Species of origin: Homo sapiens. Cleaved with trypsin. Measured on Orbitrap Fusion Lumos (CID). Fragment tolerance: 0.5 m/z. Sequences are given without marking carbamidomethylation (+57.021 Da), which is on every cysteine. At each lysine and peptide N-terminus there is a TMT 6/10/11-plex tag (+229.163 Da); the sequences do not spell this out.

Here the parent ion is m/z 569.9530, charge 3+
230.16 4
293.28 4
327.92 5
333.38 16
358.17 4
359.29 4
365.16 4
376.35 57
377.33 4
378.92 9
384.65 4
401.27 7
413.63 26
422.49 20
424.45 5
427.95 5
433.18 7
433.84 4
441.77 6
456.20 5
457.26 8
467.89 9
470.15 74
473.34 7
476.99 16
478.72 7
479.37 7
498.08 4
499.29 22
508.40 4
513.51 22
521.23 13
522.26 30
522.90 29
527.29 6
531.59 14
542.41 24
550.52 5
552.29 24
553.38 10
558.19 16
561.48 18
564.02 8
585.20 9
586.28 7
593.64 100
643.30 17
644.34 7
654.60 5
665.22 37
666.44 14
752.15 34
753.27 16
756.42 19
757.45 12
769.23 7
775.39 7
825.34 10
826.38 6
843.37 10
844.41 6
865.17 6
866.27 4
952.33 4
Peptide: GEIGGLSLSPS(+79.97)PER
Match confidence: medium
Alternative assignments: GEIGGLSLS(+79.97)PSPER (very low)
The site of the modification is ambiguous.
Protein match: Scavenger receptor class F member 2 (SCARF2, Q96GP6)
Protein's organism: Homo sapiens
Neutral mass: 1706.837 Da
Peak assignments under the best match:
* 333.38 = y5 2+
* 378.92 = b6 2+
* 401.27 = y3
* 422.49 = b7 2+
* 433.18 = y7 2+
* 467.89 = y8-H2O 2+
* 470.15 = y4-H3PO4
* 476.99 = y8 2+
* 478.72 = b8 2+
* 522.26 = b9 2+
* 643.30 = b5
* 644.34 = b5 M+1
* 665.22 = y5
* 752.15 = y6
* 753.27 = y6 M+1
* 756.42 = b6
* 825.34 = b7-H2O
* 826.38 = b7-H2O M+1
* 843.37 = b7
* 844.41 = b7 M+1
* 952.33 = y8